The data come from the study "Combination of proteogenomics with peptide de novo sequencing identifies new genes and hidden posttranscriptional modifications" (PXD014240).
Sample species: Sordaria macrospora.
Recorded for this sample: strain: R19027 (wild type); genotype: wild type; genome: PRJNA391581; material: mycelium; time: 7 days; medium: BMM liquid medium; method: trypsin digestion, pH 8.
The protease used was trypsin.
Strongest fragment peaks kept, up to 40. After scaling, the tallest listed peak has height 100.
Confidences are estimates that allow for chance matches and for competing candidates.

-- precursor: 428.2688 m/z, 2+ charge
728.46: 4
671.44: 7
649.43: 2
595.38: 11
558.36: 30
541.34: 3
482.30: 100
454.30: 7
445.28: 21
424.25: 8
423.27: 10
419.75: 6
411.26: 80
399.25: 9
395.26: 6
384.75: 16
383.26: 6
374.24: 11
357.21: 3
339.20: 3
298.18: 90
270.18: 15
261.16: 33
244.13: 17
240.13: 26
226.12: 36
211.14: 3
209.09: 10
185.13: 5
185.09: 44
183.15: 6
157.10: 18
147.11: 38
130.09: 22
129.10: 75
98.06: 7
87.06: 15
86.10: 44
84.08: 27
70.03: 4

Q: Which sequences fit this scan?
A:
1. PTVIALNK	confident, 99%

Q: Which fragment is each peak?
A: 482.30 = b5 | 298.18 = b3 | 411.26 = b4 | 129.10 = y1-H2O | 86.10 = Imm-L/I | 147.11 = y1 | 261.16 = y2 | 558.36 = y5 | 84.08 = Imm-K-NH3 | 130.09 = y1-NH3 | 445.28 = y4 | 244.13 = y2-NH3 | 87.06 = Imm-N | 270.18 = a3 | 595.38 = b6 | 374.24 = y3 | 454.30 = a5 | 419.75 = precursor-NH3++ | 383.26 = a4 | 185.13 = internal IA | 541.34 = y5-NH3 | 357.21 = y3-NH3

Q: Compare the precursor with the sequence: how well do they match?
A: The theoretical value, m/z 428.2686, yields a relative error of +0.6 ppm.

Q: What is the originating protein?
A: OBG-type G domain-containing protein (SMACR_06550, A0A8S8ZW52), residues 220 to 227.